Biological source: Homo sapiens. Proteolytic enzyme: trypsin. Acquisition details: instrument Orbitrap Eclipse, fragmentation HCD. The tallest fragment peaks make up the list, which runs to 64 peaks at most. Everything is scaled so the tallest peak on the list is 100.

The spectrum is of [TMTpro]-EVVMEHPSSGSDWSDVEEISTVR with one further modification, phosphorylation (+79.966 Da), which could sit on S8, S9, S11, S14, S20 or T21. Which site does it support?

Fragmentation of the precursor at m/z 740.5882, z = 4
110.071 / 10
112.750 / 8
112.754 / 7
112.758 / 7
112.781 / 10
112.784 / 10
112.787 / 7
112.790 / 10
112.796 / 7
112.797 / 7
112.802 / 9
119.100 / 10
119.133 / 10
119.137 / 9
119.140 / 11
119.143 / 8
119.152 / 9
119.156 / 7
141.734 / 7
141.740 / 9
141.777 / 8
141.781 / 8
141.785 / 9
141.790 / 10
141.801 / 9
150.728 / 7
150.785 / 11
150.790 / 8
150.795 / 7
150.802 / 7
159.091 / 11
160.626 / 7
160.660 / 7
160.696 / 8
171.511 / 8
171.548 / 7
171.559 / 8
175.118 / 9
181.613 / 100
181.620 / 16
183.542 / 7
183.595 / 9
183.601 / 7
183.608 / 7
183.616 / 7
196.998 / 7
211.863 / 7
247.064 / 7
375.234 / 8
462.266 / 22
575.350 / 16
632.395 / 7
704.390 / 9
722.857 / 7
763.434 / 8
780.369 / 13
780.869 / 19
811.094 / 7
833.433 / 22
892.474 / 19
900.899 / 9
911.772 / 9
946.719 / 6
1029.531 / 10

So it is S14: [TMTpro]-EVVMEHPSSGSDWS[Phospho]DVEEISTVR. Evidence: b11^2 at 722.857 and b12^2 at 780.369. Fits S14. Does not fit S11. Fits S14, not S9: b11^2 at 722.857 and b12^2 at 780.369. Judged by b11^2 at 722.857 and b12^2 at 780.369, the fit is to S14 and not to S8.

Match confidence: 0.95
Peak annotations: immonium H = 110.07; immonium W = 159.09; y1 = 175.12; y3 = 375.23; y4 = 462.27; y5 = 575.35; b3 = 632.40; y6 = 704.39; b11^2 = 722.86; b4 = 763.43; b12^2 = 780.37; b12^2 M+1 = 780.87; y7 = 833.43; b5 = 892.47; b6 = 1029.53